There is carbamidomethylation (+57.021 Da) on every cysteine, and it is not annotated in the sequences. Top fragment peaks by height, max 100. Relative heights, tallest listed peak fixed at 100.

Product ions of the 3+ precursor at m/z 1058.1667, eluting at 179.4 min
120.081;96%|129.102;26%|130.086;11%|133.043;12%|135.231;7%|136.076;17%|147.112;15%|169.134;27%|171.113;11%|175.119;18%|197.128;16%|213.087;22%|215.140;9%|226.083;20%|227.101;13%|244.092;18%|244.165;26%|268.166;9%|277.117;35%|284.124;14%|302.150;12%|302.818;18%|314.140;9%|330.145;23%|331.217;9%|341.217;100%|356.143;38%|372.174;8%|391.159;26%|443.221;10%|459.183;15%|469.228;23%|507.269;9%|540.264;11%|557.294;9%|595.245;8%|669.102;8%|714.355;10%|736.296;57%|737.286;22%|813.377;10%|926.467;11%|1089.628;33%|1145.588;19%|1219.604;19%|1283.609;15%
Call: (pyro)-QAFENYPEEIACIIVEPVAGNMNCVPPK
Chance of being right: 90%
Next best: none
PTMs: cyclisation to pyroglutamate on the N-terminus
Chemical formula: C140H214N34O44S3
Intensity explained: 72%
Bonds covered: 8 of 27
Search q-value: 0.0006
Measured neutral mass: 3171.478 Da
Marked peaks: y1 147.112 | y2 244.165 | y3 341.217 | y3^2 171.113 | y6 714.355 | y12 1283.609 | b3 330.145 | b4 459.183 | b6 736.296 | y1-H2O 129.102 | y1-NH3 130.086 | a3 302.150 | int(PV-CO) 169.134 | int(PV) 197.128 | int(EN-H2O) 226.083 | int(PE) 227.101 | int(EN) 244.092 | int(PVA) 268.166 | int(FE) 277.117 | int(PEE) 356.143 | int(EEI) 372.174 | int(FEN) 391.159 | int(PEEI) 469.228 | int(PEEIA) 540.264 | immonium F 120.081 | immonium C(cam) 133.043 | immonium Y 136.076

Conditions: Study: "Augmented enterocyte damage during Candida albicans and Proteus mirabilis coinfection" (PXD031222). Species in the dataset: Candida albicans and Proteus mirabilis HI4320. Peptides were produced with trypsin as the protease. Mass spectrometer used: Q Exactive HF.